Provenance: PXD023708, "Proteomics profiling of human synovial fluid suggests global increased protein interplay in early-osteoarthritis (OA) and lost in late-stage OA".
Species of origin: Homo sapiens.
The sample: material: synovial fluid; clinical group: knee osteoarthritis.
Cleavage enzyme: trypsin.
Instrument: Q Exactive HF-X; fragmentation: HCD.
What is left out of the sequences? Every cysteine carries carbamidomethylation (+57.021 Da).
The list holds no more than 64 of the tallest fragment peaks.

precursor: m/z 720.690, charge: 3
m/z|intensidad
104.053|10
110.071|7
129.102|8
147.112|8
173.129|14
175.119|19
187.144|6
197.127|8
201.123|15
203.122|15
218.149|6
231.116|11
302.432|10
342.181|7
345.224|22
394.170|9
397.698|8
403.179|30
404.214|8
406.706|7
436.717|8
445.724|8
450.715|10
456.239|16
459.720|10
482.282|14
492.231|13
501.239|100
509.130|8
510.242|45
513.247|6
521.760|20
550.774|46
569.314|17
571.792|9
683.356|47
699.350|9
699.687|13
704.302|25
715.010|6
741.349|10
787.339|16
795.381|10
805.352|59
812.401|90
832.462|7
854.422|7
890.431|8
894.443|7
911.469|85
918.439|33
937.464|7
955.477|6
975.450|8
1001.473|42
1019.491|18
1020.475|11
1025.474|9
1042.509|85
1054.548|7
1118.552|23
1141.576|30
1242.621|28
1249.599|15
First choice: M(ox)RPSTDTITVMVENSHGLR (near certain)
Modifications: oxidation on M1 | Molecular formula: C88H150N28O31S2 | Calculated mass: 2159.0463 Da | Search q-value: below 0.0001 | Measured neutral mass: 2159.048 Da
Matched peaks:
ion	m/z
y(1) +R	175.119
y(3) +GL	345.224
y(4) +H	482.282
y(5) +S	569.314
y(6) +N	683.356
y(6)++	342.181
y(7) +E	812.401
y(7)++	406.706
y(8) +V	911.469
y(8)++	456.239
y(9) +M	1042.509
y(9)++	521.760
y(10) +V	1141.576
y(11) +T	1242.621
b(6)	704.302
b(7) +T	805.352
b(7)++	403.179
b(8) +I	918.439
b(8)++	459.720
b(9) +T	1019.491
b(9)++	510.242
b(10) +V	1118.552
b(11) +M	1249.599
y(7)-NH3	795.381
y(7)-H2O++	397.698
y(8)-NH3	894.443
y(9)-NH3	1025.474
y(9)-NH3++	513.247
b(7)-CH4SO	741.349
b(7)-H2O	787.339
b(7)-H2O++	394.170
b(8)-H2O++	450.715
b(9)-H2O	1001.473
b(9)-H2O++	501.239
b(10)-CH4SO	1054.548
b(10)-H2O++	550.774
parent-NH3+++	715.010
internal TV-CO	173.129
internal TV	201.123
internal VM-CO	203.122
internal VM	231.116
imm(M)	104.053
imm(H)	110.071